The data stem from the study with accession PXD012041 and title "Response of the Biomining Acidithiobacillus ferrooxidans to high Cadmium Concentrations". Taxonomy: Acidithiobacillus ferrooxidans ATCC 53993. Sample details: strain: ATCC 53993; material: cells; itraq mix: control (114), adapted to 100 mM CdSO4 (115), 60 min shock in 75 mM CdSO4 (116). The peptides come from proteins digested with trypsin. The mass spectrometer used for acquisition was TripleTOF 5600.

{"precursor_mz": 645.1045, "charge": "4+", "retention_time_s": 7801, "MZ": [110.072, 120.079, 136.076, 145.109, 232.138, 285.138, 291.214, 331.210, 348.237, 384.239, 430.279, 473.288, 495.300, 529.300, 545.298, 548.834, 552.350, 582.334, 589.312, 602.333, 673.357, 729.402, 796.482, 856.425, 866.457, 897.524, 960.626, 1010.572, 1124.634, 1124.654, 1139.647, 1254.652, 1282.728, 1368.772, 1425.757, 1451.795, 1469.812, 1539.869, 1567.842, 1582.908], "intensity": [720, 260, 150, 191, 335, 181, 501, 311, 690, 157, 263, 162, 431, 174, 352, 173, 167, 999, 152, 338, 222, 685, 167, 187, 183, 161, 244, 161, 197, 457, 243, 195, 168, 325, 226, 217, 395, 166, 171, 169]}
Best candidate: (itraq4)-SVVDGAVRPVPFTLEHFSFGK(itraq4)
Est. probability: 0.99
Modified residues: an iTRAQ 4-plex tag on the N-terminus and an iTRAQ 4-plex tag on K21 | Chemical formula: C115[13C]6H185N29[15N]2O31 | Mass error: -4.1 ppm | Bond coverage: 16 of 20 | Precursor neutral mass: 2576.389 Da | Order not shown by the fragments: V7-V10, P11-F12
Fragment ions:
291.214 y1
348.237 y2
495.300 y3
582.334 y4
729.402 y5
866.457 y6
232.138 b1
331.210 b2
430.279 b3
545.298 b4
602.333 b5
673.357 b6
1124.654 b10
1368.772 b12
1469.812 b13
1582.908 b14
1451.795 b13-18
110.072 imm H
120.079 imm F
145.109 cleaved tag